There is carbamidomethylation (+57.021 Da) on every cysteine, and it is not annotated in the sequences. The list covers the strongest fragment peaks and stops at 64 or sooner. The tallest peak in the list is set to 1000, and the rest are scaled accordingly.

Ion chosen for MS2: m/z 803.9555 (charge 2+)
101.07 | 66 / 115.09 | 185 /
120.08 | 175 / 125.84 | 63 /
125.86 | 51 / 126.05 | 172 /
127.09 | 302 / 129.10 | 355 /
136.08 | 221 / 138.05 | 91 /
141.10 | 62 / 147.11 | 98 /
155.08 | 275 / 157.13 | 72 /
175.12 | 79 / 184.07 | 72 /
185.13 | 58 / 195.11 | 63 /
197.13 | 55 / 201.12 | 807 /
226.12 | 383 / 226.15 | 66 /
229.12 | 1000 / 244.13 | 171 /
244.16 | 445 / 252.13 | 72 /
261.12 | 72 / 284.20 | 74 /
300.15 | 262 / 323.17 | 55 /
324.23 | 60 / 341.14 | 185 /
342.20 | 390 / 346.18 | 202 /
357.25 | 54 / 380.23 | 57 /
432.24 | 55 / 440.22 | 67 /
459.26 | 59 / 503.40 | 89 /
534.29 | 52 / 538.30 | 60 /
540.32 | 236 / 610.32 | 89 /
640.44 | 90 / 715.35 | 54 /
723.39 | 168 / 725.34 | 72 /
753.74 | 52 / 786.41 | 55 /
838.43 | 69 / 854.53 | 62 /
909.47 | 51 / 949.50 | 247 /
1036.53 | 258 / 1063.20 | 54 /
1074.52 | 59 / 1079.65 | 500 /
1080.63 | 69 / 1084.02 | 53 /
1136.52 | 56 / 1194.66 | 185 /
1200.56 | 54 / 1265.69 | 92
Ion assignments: 147.11 is y1 +K | 244.16 is y2 +P | 357.25 is y3 +L | 640.44 is y6 +GLL | 854.53 is y8 +DV | 1079.65 is y10 +PQ | 540.32 is y10^2 | 1194.66 is y11 +D | 1265.69 is y12 +A | 229.12 is b2 +DL | 342.20 is b3 +L | 129.10 is y1-H2O | 226.15 is y2-H2O | 201.12 is a2 | 157.13 is LA-CO internal | 185.13 is LA internal | 226.12 is PQ internal | 284.20 is GLL internal | 300.15 is LAD internal | 324.23 is LLP internal | 341.14 is DPQ internal | 440.22 is PQDV internal | 610.32 is PQDVGL internal | 101.07 is imm. Q
Top candidate: DLLADPQDVGLLLPK 0.99
Elemental formula: C73H123N17O23
Intensity explained: 58%
Cleavages seen: 9 of 14
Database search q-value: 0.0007
Protein match: Gastric triacylglycerol lipase (LIPF, P07098)
Protein positions: 343-357
Order not shown by the fragments: D1-L2, P6-Q7, D8-V9, G10-L12

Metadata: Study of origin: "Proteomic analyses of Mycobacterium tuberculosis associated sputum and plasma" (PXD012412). The study's record names Mycobacterium tuberculosis and Homo sapiens. Experimental condition: extract: FASP tryptic digest. Protein cleavage by trypsin. Recorded with HCD fragmentation (instrument: Q Exactive).